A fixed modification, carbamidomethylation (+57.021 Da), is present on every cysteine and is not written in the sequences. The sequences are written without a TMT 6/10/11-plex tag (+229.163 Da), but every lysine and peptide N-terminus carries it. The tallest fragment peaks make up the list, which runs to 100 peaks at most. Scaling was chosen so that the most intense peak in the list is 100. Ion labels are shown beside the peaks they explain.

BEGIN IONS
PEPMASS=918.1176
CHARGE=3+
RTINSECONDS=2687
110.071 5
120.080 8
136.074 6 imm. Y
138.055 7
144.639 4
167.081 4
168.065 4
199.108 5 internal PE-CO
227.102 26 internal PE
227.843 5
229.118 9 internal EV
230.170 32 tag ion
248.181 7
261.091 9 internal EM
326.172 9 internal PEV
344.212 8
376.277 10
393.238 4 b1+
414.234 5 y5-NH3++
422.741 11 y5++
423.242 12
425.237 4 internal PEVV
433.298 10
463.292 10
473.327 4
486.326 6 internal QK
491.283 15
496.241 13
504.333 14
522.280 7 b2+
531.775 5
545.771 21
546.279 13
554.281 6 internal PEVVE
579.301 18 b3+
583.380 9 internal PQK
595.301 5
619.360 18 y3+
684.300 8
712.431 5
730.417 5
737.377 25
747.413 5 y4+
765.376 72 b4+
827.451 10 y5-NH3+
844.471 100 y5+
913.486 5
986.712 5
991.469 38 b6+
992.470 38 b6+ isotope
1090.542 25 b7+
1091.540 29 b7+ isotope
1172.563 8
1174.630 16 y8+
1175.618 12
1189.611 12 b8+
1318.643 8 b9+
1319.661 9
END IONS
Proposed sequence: YEGWPEVVEMEGCIPQKQD
How sure: near certain, 99%
Theoretical neutral mass: 2751.3290 Da; Explained intensity: 67%; Bonds covered: 12 of 18; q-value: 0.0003; From protein: Protein FAM3C (FAM3C, Q92520); Position in protein: 209-227; Protein's organism: Homo sapiens

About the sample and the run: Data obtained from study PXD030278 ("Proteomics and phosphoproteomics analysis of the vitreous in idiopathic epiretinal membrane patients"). This one is from Homo sapiens. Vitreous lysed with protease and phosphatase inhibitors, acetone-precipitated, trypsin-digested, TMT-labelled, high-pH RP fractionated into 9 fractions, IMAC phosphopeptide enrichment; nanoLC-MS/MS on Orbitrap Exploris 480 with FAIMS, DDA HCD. Conditions of this sample: material: vitreous humor. Proteins were digested with trypsin. Spectra were acquired by HCD fragmentation; the instrument was Orbitrap Exploris 480.